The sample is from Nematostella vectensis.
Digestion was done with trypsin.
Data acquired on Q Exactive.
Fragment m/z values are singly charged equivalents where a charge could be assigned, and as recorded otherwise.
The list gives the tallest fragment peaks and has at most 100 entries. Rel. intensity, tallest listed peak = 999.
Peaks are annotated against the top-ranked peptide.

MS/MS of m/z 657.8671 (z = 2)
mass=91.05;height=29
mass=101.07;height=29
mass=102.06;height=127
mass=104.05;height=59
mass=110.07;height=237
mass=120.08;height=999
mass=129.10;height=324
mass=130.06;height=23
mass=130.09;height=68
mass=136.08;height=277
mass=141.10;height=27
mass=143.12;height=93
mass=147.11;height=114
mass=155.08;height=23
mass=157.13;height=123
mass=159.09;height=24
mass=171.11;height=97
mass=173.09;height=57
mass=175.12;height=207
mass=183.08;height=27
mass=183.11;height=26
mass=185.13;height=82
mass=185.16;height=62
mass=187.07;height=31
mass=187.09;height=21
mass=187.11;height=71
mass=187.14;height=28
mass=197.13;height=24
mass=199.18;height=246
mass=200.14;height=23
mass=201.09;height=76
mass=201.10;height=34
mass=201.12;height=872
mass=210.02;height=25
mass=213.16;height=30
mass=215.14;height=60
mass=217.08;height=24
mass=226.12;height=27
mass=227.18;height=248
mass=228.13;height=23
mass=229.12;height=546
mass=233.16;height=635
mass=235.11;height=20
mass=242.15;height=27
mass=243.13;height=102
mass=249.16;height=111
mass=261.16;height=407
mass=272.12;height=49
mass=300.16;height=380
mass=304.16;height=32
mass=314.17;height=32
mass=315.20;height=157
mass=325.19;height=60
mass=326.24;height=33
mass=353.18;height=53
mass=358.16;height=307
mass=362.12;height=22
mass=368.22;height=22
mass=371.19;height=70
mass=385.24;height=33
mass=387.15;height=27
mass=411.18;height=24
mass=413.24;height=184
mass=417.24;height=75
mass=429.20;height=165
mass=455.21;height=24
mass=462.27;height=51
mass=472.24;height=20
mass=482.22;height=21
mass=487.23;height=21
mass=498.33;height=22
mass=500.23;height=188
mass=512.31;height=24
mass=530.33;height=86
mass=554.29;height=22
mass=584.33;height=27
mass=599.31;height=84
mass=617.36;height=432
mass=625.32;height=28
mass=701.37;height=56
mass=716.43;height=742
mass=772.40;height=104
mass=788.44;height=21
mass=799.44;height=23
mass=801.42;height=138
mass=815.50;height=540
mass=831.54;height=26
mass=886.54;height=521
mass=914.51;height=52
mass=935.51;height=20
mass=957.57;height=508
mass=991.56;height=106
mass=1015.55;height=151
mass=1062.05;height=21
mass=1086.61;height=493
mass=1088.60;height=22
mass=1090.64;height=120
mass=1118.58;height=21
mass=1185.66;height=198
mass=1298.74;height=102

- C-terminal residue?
  R = arginine.

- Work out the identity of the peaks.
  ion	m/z
immonium E	102.06
int AV-28	143.12
int AV	171.11
int EA-28	173.09
y1	175.12
int EA-18	183.08
int VS	187.11
int LL-28	199.18
int EA	201.09
a2	201.12
int LE-28	215.14
int LL	227.18
b2	229.12
int AAV	242.15
int LE	243.13
int EAA	272.12
y2	304.16
int LEA	314.17
b3	358.16
int EAAV	371.19
b4-18	411.18
y3	417.24
b4	429.20
a5	472.24
b5-18	482.22
b5	500.23
y4	530.33
y5	617.36
y6	716.43
y7	815.50
y8	886.54
y9	957.57
y10	1086.61

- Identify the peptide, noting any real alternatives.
  DLEAAVVSLLER
Estimated probability: 99%

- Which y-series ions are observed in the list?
  y1, y2, y3, y4, y5, y6, y7, y8, y9 and y10.

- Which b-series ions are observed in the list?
  b2, b3, b4 and b5.

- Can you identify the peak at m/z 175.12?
  Ion y1 is the peak at m/z 175.12: the last residue (R), charge 1+.